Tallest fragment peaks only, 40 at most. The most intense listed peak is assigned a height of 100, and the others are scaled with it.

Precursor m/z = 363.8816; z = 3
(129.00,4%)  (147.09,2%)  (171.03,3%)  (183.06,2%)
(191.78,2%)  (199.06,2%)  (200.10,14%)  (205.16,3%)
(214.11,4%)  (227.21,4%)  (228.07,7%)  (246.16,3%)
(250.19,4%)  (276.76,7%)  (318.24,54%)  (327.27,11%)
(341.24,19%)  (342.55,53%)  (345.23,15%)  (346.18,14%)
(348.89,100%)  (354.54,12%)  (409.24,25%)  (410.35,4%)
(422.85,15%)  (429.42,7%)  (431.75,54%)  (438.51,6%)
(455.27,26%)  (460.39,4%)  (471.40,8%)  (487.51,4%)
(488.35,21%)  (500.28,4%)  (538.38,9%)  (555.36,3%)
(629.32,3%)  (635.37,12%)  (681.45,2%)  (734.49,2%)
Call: (+57.02)-GLKVPEYVK
Posterior probability: 70%
Other candidates: other 30%
Observed mass: 1088.623 Da
Fragment ions:
y5^2	318.24
y7^2	431.75
b4	455.27
y3	409.24
y8^2	488.35
b6^2	341.24
b7^2 or y7-H2O^2	422.85
a2	200.10
y5	635.37
y4	538.38
b5^2	276.76
y3 M+1	410.35
y2	246.16
y3^2	205.16
b6	681.45
y1	147.09
y6	734.49

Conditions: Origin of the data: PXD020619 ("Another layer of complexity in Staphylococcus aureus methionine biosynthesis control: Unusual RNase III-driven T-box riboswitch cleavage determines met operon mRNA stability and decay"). Species of origin: Staphylococcus aureus subsp. aureus str. Newman. Sample details: strain: Newman; material: cells; medium: chemically defined medium without methionine; treatment: methionine addition after methionine deprivation; dose: 10 mM methionine. Peptides were generated by digestion with trypsin. Fragment tolerance: 0.5 m/z.